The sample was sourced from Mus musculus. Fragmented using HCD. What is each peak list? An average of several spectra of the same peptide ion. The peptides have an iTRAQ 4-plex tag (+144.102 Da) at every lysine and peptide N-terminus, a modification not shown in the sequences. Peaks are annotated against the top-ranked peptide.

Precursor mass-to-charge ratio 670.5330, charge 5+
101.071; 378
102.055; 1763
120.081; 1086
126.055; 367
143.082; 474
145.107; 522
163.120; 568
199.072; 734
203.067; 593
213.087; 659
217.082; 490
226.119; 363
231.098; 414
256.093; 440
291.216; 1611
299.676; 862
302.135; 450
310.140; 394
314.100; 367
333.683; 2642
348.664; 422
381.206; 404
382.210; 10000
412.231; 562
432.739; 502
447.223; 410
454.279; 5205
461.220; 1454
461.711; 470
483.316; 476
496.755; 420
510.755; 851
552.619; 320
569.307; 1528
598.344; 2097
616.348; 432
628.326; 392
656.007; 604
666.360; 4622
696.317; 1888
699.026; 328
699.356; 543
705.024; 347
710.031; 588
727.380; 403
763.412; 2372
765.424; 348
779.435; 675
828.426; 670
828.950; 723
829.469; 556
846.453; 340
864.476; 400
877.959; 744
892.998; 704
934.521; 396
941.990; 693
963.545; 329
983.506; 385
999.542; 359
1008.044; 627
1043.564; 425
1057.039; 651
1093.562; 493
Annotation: 101.071 [Q immonium], 102.055 [E immonium], 120.081 [F immonium], 143.082 [int. AA], 145.107 [cleaved tag], 199.072 [int. SE-H2O], 203.067 [int. DS], 213.087 [int. DP], 217.082 [int. SE], 226.119 [int. PQ], 231.098 [int. TE], 291.216 [y1], 299.676 [b4-H3PO4++], 302.135 [int. TEA], 310.140 [int. PPD], 333.683 [y4++], 348.664 [b4++], 382.210 [y5++], 412.231 [b6-H3PO4++], 454.279 [y2], 461.220 [b6++], 483.316 [b3-H3PO4], 510.755 [b7++], 552.619 [b11+++], 569.307 [y3], 598.344 [b4-H3PO4], 628.326 [b13+++], 666.360 [y4], 696.317 [b4], 699.026 [y16+++], 699.356 [y16+++ M+1], 705.024 [b15+++], 763.412 [y5], 779.435 [b11-H3PO4++], 828.426 [b11++], 877.959 [b12++], 892.998 [b13-H3PO4++], 941.990 [b13++], 983.506 [b14-H2O++], 1008.044 [b15-H3PO4++], 1043.564 [b16-H3PO4++], 1057.039 [b15++]
Best match: RIS(ph)DPQVFSKEVQTEAADSEPPDYK [secure]
Monoisotopic mass: 3347.6288 Da
Intensity explained: 84%
From protein: Filamin A-interacting protein 1-like (Filip1l, Q6P6L0)
Protein positions: 787-811
Residues whose order the peaks leave open: R1-D4, P5-Q6, F8-S9, K10-E11, T14-E15, A16-E20